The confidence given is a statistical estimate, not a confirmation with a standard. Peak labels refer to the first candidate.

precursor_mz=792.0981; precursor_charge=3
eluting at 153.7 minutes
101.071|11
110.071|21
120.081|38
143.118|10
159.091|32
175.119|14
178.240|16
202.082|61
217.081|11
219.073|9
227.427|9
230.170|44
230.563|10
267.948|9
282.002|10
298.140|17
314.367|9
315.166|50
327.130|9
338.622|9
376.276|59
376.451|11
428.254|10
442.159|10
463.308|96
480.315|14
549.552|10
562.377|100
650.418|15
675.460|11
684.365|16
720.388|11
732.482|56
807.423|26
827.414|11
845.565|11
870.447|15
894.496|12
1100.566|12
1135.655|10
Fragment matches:
376.276 → y(1)
463.308 → y(2)
562.377 → y(3)
675.460 → y(4)
732.482 → y(5)
845.565 → y(6)
202.082 → b(2)
315.166 → b(3)
428.254 → b(4)
684.365 → b(6)
870.447 → b(7)
298.140 → b(3)-NH3
217.081 → internal-SE
101.071 → imm Q
159.091 → imm W
230.170 → intact tag
Candidate: SNLIQQWLSEQSDLGIVSK(+229.16) (confident, 99%)
PTMs: a TMT 6/10/11-plex tag on K19 | Chemical formula: C102[13C]4H173N26[15N]O34 | Calculated monoisotopic mass: 2373.2743 Da | Mass error: -0.8 ppm | Matched intensity: 66% | Backbone bonds with an ion: 11 of 18 | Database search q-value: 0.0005 | Source protein: CD109 molecule (CD109, A0ABI7YNB8) | Residues: 173-191 | Organism: Felis catus | Measured neutral mass: 2373.272 Da | Stretches of unproven order: S1-N2, L8-D13

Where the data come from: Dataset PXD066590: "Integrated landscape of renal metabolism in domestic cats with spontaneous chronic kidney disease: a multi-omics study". Material from Felis catus was analysed. Conditions of this sample: material: kidney medulla. Digestion enzyme: trypsin. Tandem mass spectra were obtained on Orbitrap Fusion Lumos.